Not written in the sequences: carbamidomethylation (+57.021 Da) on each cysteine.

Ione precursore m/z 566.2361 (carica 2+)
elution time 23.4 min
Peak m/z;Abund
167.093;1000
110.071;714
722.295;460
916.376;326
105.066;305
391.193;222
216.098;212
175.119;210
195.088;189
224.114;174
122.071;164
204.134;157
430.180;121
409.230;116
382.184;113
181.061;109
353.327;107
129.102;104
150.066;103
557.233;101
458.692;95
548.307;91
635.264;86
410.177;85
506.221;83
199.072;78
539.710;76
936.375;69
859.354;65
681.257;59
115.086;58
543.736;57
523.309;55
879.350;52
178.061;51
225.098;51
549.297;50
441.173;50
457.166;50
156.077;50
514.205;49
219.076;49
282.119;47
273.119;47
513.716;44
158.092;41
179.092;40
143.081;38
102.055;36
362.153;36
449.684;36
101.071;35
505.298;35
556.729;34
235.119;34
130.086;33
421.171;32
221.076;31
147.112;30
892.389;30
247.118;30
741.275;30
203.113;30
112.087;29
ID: SQGHSEDSER
Estimated confidence: high
Other candidates: none in contention
Mods: none | Theoretical neutral mass: 1130.4588 Da | Precursor mass error: -1.1 ppm | Intensity explained: 64% | Taxon: Homo sapiens
Assignments: 167.093 (internal-GH-CO), 110.071 (imm H), 722.295 (y6), 916.376 (y8), 391.193 (y3), 216.098 (b2), 175.119 (y1), 195.088 (internal-GH), 430.180 (y7++), 382.184 (a4), 557.233 (precursor-H2O++), 458.692 (y8++), 635.264 (y5), 410.177 (b4), 506.221 (y4), 199.072 (b2-NH3), 859.354 (y7), 225.098 (internal-HS), 514.205 (y9-NH3++), 282.119 (internal-GHS), 273.119 (b3), 513.716 (y9-H2O++), 158.092 (y1-NH3), 102.055 (imm E), 449.684 (y8-H2O++), 101.071 (imm Q), 421.171 (y7-H2O++), 741.275 (b7), 112.087 (imm R-NH3)

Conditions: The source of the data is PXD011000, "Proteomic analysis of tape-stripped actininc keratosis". Source species: Homo sapiens. Sample details: material: skin stratum corneum (tape strip); clinical group: normal skin. Proteolytic enzyme: trypsin. Spectra were recorded on Q Exactive using HCD fragmentation.